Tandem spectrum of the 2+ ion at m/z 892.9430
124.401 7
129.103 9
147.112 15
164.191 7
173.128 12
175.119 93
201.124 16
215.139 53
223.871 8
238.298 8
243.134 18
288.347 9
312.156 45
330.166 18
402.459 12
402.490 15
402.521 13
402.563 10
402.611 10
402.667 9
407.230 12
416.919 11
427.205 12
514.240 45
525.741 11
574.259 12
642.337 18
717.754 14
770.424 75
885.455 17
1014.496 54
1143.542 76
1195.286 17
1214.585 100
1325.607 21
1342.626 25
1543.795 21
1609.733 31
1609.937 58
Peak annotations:
173.128,internal IS-CO
175.119,y1
201.124,internal IS
215.139,a2
243.134,b2
312.156,b3-H2O
330.166,b3
427.205,y3
514.240,y4
642.337,b6
770.424,y6
885.455,y7
1014.496,y8
1143.542,b10
1214.585,y10
1325.607,y11-NH3
1342.626,y11
Possible peptides:
1. EISLQAEEDKKSHDR - 0.99
Elemental formula: C73H121N23O29
Monoisotopic mass: 1783.8701 Da
Bond coverage: 12 of 14
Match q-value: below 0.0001
Precursor neutral mass: 1783.871 Da
Residues whose order the peaks leave open: E1-I2, H13-D14

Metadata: Sampled organism(s): Schistosoma mansoni. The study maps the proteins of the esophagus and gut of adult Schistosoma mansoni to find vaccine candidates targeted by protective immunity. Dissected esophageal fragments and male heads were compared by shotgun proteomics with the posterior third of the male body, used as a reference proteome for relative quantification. Sample details: material: esophageal fragment; time: adult, 45 days after mouse infection. Cleaved with trypsin.